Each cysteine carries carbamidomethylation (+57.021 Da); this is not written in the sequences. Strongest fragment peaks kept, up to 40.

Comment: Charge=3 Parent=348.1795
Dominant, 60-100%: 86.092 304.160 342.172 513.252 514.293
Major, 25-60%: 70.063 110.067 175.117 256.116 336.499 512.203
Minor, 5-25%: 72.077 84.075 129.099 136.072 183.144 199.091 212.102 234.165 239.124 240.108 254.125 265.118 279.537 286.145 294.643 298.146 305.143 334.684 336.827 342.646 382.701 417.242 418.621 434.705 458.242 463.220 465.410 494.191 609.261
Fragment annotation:
70.063 → immonium P
175.117 → y1
199.091 → b3-NH3++
256.116 → b4-H2O++
265.118 → b4++
286.145 → y2-H2O
304.160 → y2
342.172 → prec-H2O+++
417.242 → y3
434.705 → b7++
512.203 → b4-NH3
514.293 → y4
609.261 → b5-NH3
Best hit: QERDPIER
Est. probability: 95%
Modified residues: none | Precursor mass error: -3.5 ppm | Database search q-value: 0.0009 | Precursor neutral mass: 1041.517 Da | Order not fixed by the main ion series: Q1-D4

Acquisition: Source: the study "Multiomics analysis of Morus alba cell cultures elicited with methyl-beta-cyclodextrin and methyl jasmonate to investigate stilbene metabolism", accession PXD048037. The sample comes from Morus alba. Proteins were digested with trypsin. The instrument was 6550 iFunnel Q-TOF LC/MS, and the fragmentation method was CID.